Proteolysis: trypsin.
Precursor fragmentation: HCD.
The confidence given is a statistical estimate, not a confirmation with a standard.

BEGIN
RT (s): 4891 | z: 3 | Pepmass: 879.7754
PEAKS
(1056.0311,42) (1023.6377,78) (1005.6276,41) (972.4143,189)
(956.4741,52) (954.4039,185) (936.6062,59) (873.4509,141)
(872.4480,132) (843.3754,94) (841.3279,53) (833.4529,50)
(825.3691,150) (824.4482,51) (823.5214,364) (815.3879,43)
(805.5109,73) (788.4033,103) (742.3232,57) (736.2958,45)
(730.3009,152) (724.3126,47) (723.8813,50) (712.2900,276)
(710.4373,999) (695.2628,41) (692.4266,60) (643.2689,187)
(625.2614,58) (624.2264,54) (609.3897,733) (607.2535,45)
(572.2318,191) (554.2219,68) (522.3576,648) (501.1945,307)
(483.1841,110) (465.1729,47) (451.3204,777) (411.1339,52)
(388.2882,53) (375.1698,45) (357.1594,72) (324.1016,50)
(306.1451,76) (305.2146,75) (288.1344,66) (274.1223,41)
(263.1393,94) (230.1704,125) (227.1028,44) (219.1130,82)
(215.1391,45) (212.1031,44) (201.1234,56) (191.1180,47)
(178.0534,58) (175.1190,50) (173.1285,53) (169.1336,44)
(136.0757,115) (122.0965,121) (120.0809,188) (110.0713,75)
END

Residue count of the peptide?
The peptide has 23 residues.

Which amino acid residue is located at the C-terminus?
That is lysine (K).

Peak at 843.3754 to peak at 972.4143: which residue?
With a residue mass of 129.0426, glutamate (E) matches the gap of 129.0389.

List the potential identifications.
FASYC(cam)LTEPGSGSDAASLLTSAK(tmtpro) - almost certain

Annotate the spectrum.
451.3204 (y1), 522.3576 (y2), 609.3897 (y3), 710.4373 (y4), 823.5214 (y5), 936.6062 (y6), 1023.6377 (y7), 833.4529 (y15²⁺), 219.1130 (b2), 306.1451 (b3), 742.3232 (b6), 843.3754 (b7), 972.4143 (b8), 692.4266 (y4-H2O), 805.5109 (y5-H2O), 1005.6276 (y7-H2O), 824.4482 (y15-H2O²⁺), 288.1344 (b3-H2O), 724.3126 (b6-H2O), 954.4039 (b8-H2O), 191.1180 (a2), 173.1285 (internal SL-CO), 201.1234 (internal SL), 215.1391 (internal LT), 227.1028 (internal EP), 274.1223 (internal C(cam)L), 324.1016 (internal YC(cam)), 357.1594 (internal C(cam)LT-H2O), 375.1698 (internal C(cam)LT), 411.1339 (internal SYC(cam)), 501.1945 (internal PGSGSD), 120.0809 (immonium F), 136.0757 (immonium Y), 305.2146 (cleaved tag)

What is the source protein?
Isobutyryl-CoA dehydrogenase, mitochondrial (Acad8, Q9D7B6, Mus musculus), residues 153 to 175.

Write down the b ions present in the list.
b2, b3, b6, b7 and b8.